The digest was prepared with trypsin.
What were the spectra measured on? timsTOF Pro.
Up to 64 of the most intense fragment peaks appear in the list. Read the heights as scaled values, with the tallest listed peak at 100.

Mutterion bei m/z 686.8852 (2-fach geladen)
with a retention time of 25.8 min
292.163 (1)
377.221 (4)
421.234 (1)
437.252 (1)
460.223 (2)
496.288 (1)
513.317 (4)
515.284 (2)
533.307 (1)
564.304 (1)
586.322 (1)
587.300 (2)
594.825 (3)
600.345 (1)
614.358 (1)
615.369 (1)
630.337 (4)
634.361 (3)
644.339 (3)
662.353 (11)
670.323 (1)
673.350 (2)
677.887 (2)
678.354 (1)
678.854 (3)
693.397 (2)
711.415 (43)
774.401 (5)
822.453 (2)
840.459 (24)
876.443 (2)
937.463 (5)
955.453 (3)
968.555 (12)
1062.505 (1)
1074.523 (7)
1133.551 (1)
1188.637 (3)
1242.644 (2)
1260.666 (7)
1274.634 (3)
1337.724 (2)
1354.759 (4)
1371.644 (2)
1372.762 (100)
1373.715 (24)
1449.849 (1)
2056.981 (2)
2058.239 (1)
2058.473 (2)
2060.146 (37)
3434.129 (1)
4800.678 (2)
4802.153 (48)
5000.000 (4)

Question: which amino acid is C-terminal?
R = arginine.

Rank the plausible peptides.
LAGYKEPTPIQR
Chance of being right: 99%

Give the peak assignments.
[(496.288, "y4-NH3"), (513.317, "y4"), (533.307, "b5"), (594.825, "y10 2+"), (614.358, "y5"), (630.337, "y11 2+"), (634.361, "a6"), (644.339, "b6-H2O"), (662.353, "b6"), (677.887, "parent-H2O 2+"), (693.397, "y6-H2O"), (711.415, "y6"), (822.453, "y7-H2O"), (840.459, "y7"), (968.555, "y8"), (1188.637, "y10"), (1242.644, "y11-NH3"), (1372.762, "parent")]

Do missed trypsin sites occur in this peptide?
The enzyme failed to cut after K5, giving a count of 1.

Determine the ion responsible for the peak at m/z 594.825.
The ion y10 2+ gives the peak at m/z 594.825; it corresponds to the last 10 residues (GYKEPTPIQR), charge 2+.

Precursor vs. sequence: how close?
Calculated m/z 686.8828 implies an error of +3.5 ppm.

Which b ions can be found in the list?
b5 and b6.